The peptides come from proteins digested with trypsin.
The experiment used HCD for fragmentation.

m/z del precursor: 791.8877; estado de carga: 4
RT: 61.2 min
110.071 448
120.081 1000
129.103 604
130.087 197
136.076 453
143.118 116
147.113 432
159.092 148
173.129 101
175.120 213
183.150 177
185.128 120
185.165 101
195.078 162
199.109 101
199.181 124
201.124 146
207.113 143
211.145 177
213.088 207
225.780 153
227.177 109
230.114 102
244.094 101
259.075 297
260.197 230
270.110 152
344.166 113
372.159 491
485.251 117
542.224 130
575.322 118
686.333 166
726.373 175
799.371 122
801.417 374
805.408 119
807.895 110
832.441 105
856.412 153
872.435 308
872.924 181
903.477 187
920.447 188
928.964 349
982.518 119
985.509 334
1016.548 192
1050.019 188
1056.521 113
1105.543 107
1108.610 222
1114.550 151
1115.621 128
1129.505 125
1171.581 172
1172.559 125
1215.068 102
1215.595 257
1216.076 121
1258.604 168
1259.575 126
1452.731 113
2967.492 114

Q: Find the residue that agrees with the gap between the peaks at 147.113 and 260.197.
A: The residue mass of leucine or isoleucine (L/I) is 113.084, which matches the gap of 113.084.

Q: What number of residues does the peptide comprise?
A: 25 amino acid residues.

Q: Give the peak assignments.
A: y1 +K (147.113), y2 +I (260.197), y4 +WE (575.322), y6 +PE (801.417), y11^2 (726.373), y12^2 +Y (807.895), y13^2 +E (872.435), y14^2 +L (928.964), y15^2 +L (985.509), y16^2 +E (1050.019), y18^2 +DQ (1171.581), y19^2 +S (1215.068), y20^2 +S (1258.604), y1-H2O (129.103), y1-NH3 (130.087), y5-NH3^2 (344.166), y7-H2O (920.447), y17-NH3^2 (1105.543), b2-NH3 (259.075), b3-NH3 (372.159), b4-NH3 (485.251), internal-LL-CO (199.181), internal-LL (227.177), internal-DQ (244.094), internal-PEWE (542.224), Imm-H (110.071), Imm-F (120.081), Imm-Y (136.076), Imm-W (159.092)

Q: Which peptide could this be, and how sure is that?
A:
* QM[Oxidation]LLFSSDQELLEYVREEHPEWEIK (0.99)

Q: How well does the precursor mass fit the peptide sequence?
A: Since the calculated m/z is 791.8866, the error works out to +1.4 ppm.

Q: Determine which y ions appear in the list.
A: y1, y2, y4, y6, y11, y12, y13, y14, y15, y16, y18, y19 and y20.

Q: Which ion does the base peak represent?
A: The peak at m/z 120.081 is assigned to Imm-F, which represents the immonium ion of phenylalanine.